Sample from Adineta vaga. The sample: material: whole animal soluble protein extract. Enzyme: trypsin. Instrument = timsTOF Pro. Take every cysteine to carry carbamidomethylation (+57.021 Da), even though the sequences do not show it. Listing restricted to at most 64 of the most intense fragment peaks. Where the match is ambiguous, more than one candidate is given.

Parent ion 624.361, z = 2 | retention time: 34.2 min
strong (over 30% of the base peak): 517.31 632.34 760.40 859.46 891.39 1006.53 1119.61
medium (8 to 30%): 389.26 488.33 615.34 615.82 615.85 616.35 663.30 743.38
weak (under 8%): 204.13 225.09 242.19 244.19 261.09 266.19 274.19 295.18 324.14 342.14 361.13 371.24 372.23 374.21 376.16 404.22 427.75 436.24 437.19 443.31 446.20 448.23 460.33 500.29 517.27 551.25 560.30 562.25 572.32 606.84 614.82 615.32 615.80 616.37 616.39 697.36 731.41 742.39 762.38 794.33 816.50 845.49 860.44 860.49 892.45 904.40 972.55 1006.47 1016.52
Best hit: KLFVQDLQTR - confident
PTMs: none | Elemental formula: C56H94N16O16 | Matched intensity: 72% | Bonds covered: 8 of 9
Explained peaks: 242.19 [b2], 371.24 [b3-H2O], 372.23 [b3-NH3], 389.26 [b3], 404.22 [y3], 460.33 [a4], 488.33 [b4], 500.29 [y4-NH3], 517.31 [y4], 615.32 [y5-NH3], 615.34 [prec-H2O 2+], 615.85 [prec-NH3 2+], 616.35 [prec-NH3 2+ isotope], 616.39 [b5], 632.34 [y5], 731.41 [b6], 742.39 [y6-H2O], 743.38 [y6-NH3], 760.40 [y6], 859.46 [y7], 972.55 [b8], 1006.53 [y8], 1119.61 [y9]